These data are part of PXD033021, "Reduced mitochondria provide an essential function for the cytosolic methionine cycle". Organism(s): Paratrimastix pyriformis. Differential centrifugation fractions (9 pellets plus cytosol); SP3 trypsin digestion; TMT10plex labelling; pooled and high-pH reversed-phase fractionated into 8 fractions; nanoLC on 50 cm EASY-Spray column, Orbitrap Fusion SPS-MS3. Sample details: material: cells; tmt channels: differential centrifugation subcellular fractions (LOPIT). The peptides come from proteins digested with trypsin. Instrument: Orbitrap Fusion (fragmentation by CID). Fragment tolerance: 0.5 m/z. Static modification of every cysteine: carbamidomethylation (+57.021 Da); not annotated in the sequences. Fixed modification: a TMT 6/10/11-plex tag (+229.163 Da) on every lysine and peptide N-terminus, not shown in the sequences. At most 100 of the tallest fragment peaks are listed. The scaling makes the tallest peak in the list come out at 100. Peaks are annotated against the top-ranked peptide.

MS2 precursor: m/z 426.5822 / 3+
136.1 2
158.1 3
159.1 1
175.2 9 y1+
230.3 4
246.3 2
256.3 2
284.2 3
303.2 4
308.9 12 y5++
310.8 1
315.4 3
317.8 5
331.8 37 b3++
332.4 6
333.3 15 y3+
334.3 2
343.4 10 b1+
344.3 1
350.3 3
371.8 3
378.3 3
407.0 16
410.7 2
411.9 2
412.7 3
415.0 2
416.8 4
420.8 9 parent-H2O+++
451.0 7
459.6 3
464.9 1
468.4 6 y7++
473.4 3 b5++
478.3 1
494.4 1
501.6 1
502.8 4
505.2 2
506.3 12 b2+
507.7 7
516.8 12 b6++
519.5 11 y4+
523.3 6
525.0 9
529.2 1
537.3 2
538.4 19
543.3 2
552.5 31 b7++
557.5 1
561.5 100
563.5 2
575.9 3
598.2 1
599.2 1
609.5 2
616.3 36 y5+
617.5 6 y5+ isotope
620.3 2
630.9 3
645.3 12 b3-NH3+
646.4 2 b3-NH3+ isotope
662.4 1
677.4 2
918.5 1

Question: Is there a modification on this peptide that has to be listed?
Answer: Nope.

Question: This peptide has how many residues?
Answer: 8 residues in total.

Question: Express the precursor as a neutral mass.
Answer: Neutral mass: 1276.725 Da; formula: (m/z − 1.00728) × 3.

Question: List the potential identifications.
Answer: LYRPWSAR (prob. 0.99)

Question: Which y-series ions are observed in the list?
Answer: y1, y3, y4, y5 and y7.